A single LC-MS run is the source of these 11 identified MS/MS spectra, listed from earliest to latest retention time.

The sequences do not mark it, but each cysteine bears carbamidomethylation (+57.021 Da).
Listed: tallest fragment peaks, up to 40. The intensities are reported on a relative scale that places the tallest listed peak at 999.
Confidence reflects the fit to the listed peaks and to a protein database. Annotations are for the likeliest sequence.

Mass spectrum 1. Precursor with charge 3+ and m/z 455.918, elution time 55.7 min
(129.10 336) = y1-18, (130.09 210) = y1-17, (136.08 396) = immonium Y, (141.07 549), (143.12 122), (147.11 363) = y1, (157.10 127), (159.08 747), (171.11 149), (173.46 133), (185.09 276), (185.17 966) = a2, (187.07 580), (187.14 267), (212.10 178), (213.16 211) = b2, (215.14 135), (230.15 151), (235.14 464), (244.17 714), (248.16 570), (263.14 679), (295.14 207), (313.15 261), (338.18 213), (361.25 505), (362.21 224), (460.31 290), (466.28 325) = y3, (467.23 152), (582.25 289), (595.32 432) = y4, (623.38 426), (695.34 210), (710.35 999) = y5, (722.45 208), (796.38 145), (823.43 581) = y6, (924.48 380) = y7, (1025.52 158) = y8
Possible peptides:
* VIGATTIDEYRK: confident, 99%
Organism: Fusobacterium nucleatum

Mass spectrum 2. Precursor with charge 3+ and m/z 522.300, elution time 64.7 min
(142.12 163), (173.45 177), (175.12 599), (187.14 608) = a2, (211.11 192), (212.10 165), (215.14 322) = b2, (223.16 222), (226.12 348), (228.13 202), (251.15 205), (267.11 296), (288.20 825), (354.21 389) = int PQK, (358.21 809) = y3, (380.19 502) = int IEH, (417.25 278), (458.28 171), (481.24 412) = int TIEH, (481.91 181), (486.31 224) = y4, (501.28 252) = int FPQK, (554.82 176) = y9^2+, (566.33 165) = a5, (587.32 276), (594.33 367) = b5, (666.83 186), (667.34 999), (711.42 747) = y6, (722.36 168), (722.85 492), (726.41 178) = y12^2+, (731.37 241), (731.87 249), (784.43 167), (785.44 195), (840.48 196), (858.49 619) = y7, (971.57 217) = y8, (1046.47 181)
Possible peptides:
* ITIEHIFPQKPNK: confident, 99%
Organism: Fusobacterium nucleatum

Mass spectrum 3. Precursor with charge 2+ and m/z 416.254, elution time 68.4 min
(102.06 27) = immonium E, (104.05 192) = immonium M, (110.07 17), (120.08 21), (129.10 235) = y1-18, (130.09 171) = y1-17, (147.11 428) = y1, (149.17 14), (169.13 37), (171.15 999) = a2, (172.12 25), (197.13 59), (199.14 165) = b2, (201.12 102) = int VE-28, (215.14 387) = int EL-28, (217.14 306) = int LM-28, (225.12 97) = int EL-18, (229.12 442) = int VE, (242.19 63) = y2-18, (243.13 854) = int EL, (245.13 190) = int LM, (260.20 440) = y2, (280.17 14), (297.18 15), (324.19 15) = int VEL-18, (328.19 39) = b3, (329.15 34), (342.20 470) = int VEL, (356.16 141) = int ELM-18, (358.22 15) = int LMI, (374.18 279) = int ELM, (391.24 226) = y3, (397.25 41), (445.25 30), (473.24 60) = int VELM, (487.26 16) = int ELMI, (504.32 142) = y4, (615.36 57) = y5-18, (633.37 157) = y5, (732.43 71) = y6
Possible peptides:
* VVELMIK: confident, 99%
Organism: Fusobacterium nucleatum

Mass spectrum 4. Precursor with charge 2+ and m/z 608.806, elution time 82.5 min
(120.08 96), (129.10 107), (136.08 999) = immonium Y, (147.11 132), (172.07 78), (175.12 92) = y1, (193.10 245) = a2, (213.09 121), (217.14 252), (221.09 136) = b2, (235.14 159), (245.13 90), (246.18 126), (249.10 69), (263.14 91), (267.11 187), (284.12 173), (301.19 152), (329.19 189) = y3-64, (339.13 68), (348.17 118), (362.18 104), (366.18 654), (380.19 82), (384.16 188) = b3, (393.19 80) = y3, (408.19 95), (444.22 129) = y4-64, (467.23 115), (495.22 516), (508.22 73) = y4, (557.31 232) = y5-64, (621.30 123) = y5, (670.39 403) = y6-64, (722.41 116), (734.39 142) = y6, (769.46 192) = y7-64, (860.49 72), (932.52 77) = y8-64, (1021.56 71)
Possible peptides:
* GYYVLLDAM(ox)R: confident, 99%
Organism: Fusobacterium nucleatum

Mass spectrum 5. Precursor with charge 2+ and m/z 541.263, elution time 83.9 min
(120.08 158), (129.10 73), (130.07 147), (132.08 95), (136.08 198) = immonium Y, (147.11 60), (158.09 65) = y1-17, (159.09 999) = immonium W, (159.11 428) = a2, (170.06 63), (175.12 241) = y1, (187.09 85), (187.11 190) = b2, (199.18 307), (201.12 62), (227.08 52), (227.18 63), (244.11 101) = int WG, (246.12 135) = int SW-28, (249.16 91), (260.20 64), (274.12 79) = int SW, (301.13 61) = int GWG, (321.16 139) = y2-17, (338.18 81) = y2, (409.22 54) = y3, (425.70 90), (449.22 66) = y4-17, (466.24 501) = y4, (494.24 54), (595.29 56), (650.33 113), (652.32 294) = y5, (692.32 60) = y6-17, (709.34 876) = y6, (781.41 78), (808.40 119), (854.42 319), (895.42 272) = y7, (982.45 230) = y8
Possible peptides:
* VSWGWGAYR: confident, 99%
Organism: Fusobacterium nucleatum

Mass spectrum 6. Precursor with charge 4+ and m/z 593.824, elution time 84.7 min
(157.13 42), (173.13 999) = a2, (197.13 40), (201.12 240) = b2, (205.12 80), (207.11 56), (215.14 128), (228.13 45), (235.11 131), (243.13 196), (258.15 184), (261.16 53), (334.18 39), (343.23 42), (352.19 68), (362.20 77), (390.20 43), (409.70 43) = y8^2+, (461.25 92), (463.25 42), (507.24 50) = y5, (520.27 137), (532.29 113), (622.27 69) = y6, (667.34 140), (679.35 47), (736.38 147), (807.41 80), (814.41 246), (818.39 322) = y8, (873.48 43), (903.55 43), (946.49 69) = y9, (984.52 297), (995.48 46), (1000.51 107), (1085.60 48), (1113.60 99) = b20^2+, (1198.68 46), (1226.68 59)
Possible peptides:
* TVEEIERFPVIIKPVDEGSSK: probable, 90%
Organism: Fusobacterium nucleatum
Probable second peptide in the scan: TVGIFFGTTGGK (2+, m/z 592.82): b3 258.15, y3 261.16, y4 362.20, y5 463.25, y6 520.27, y7 667.34, y8 814.41, y10 984.52

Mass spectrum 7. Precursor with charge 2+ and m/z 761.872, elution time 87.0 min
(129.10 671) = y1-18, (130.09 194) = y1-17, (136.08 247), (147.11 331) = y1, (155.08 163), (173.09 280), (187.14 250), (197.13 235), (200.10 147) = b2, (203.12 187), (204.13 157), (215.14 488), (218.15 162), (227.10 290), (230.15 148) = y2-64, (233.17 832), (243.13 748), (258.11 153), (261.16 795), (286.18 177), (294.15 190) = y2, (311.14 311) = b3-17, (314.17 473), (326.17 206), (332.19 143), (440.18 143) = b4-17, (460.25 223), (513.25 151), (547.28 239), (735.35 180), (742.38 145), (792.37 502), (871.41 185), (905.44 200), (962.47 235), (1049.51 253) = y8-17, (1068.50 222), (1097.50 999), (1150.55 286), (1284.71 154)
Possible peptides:
* QAQEFIDHFIM(ox)K: probable, 90%
Organism: Fusobacterium nucleatum

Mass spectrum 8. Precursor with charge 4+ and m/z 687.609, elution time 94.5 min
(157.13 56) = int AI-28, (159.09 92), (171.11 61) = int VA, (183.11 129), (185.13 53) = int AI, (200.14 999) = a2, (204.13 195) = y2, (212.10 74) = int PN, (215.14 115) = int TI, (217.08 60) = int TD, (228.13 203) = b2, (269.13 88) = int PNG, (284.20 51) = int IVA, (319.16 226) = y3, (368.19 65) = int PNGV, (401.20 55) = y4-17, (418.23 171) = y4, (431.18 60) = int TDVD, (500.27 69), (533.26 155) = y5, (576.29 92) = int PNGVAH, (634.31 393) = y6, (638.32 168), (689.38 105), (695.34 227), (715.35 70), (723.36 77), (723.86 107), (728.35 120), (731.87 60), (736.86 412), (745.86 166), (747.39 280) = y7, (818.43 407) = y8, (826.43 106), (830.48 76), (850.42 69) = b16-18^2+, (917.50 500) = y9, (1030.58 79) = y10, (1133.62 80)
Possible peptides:
* NIPNGVAHIHSTFNNTIVAITDVDGK: probable, 90%
Organism: Fusobacterium nucleatum

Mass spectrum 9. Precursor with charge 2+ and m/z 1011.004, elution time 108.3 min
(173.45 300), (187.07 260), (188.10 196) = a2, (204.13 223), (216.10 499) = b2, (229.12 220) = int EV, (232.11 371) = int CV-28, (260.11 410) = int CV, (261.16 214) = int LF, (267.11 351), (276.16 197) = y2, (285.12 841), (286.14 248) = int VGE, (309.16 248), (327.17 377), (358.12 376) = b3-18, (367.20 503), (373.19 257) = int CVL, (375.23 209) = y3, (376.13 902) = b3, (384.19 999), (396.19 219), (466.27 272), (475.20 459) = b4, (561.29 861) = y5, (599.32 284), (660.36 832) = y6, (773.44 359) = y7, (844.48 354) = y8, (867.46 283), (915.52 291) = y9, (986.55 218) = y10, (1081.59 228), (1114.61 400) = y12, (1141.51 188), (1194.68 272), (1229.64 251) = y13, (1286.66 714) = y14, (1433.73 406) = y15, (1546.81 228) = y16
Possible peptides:
* NTCVLFGDGAAAAIVGEVEK: confident, 99%
Organism: Fusobacterium nucleatum
Probable second peptide in the scan: DAEPTQSVLTITSNVVYGK (2+, m/z 1011.52): b2 187.07, y2 204.13, y3 367.20, y4 466.27, y8 867.46, y10 1081.59, y11 1194.68

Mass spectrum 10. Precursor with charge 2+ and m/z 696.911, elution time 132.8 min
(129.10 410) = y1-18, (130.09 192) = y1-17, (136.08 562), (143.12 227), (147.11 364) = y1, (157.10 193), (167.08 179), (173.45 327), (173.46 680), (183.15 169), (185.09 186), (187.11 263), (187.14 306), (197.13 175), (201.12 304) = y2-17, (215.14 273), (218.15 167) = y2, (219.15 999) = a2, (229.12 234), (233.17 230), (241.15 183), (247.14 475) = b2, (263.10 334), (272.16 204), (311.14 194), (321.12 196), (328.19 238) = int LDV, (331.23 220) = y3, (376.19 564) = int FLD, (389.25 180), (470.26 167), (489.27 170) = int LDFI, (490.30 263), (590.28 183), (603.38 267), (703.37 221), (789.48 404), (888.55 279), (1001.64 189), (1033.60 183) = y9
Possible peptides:
* VFLDVLDFIIAK: probable, 90%
Organism: Fusobacterium nucleatum
Probable second peptide in the scan: DGPSAGITITTAIVSVLTNKK (3+, m/z 696.06): y3 389.25, y4 490.30, y5 603.38, y7 789.48, y8 888.55, y9 1001.64

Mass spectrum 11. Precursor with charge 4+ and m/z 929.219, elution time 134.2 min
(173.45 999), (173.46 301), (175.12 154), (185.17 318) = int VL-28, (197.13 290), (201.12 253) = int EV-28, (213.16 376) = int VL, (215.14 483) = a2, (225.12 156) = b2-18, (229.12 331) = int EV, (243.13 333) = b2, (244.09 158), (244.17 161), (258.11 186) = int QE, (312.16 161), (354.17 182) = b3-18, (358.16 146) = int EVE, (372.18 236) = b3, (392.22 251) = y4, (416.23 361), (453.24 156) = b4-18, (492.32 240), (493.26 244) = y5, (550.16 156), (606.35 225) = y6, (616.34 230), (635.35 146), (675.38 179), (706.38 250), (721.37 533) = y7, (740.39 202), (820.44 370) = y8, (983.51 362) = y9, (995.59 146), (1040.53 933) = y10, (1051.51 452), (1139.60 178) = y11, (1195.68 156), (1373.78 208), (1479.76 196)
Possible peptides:
* ELEVESVDGYELGQEIKVDVLTEVGYVDITGTSK: probable, 90%
Organism: Fusobacterium nucleatum

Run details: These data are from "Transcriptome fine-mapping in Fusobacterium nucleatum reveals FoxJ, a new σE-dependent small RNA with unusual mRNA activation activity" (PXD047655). Organism of origin: Fusobacterium nucleatum subsp. nucleatum ATCC 23726. Sample details: strain: ATCC 23726; material: cells; genome: NZ_CP028109.1. The sample was digested using trypsin. Tandem mass spectra were obtained on Orbitrap Fusion by means of HCD fragmentation.